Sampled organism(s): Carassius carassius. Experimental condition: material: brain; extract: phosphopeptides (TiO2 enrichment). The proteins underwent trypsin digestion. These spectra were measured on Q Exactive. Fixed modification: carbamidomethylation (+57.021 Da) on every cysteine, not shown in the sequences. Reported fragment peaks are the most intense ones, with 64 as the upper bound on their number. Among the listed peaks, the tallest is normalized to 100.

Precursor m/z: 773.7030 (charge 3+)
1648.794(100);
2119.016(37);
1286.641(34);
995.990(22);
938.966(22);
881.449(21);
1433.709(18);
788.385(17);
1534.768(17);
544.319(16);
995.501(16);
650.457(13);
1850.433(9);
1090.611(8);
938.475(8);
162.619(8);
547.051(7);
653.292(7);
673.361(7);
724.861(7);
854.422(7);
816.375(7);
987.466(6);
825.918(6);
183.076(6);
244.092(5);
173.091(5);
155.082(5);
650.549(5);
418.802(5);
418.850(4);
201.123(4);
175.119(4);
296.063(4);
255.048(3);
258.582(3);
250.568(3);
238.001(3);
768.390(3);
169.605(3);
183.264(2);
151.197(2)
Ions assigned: [(175.119, "y1 +R"), (544.319, "y5"), (673.361, "y6 +E"), (788.385, "y7 +D"), (1286.641, "y11"), (1433.709, "y12 +F"), (1534.768, "y13 +T"), (1648.794, "y14 +N"), (881.449, "y15++ +L"), (938.475, "y16++ +N"), (995.501, "y17++ +N"), (2119.016, "y18 +E"), (183.076, "b2-H2O"), (653.292, "b6-H2O"), (173.091, "a2"), (244.092, "int(EN)")]
Assignment: EAENNLNTFRQDVDEAALNR (0.99)
Modified residues: none | Elemental formula: C95H151N31O37 | Share of listed intensity explained: 65% | Bond coverage: 12 of 19 | Measured neutral mass: 2318.087 Da